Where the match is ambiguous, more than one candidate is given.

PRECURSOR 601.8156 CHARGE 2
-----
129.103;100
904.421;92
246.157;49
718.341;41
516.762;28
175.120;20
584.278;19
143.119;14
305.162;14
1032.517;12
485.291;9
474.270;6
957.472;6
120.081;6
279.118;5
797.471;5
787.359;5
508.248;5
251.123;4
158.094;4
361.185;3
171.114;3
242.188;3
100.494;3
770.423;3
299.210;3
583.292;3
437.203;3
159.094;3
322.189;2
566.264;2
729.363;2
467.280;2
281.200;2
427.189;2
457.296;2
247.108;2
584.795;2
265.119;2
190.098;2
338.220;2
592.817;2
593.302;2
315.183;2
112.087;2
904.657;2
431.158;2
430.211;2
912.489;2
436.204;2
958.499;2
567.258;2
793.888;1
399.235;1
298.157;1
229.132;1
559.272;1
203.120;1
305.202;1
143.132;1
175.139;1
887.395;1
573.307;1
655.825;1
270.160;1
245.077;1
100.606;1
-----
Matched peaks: 112.087 -> imm. R-NH3, 143.119 -> a2, 158.094 -> y1-NH3, 159.094 -> imm. W, 171.114 -> b2, 175.120 -> y1, 229.132 -> y2-NH3, 242.188 -> int. LK, 245.077 -> int. DE, 246.157 -> y2, 281.200 -> b3-H2O, 299.210 -> b3, 315.183 -> int. KW, 361.185 -> y3, 430.211 -> int. KWD, 431.158 -> int. WDE, 457.296 -> a4, 467.280 -> b4-H2O, 474.270 -> y4, 485.291 -> b4, 508.248 -> y8-NH3(2+), 516.762 -> y8(2+), 573.307 -> y9(2+), 583.292 -> b5-NH3, 593.302 -> parent-NH3(2+), 718.341 -> y6, 729.363 -> b6, 887.395 -> y7-NH3, 904.421 -> y7, 957.472 -> b8, 1032.517 -> y8
Peptide: GLKWDEIDAR (99%)
Calculated monoisotopic mass: 1201.6091 Da; Precursor mass error: +6.2 ppm; Bonds covered: 8 of 9; Protein match: DUF1638 domain-containing protein (SAMN02745219_01781, A0A1M6GPN2); Protein positions: 121-130

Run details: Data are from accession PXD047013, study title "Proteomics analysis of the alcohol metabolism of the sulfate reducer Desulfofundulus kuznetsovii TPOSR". The sample analysed here came from Desulfofundulus sp. TPOSR. Sample details: strain: TPOSR (DSM 110707); genome: GCF_011393055.1; material: cells; treatment: methanol (20 mM) as electron donor; time: mid-exponential phase. Peptides were generated by digestion with trypsin. Which instrument and fragmentation? Orbitrap Exploris 480 and HCD.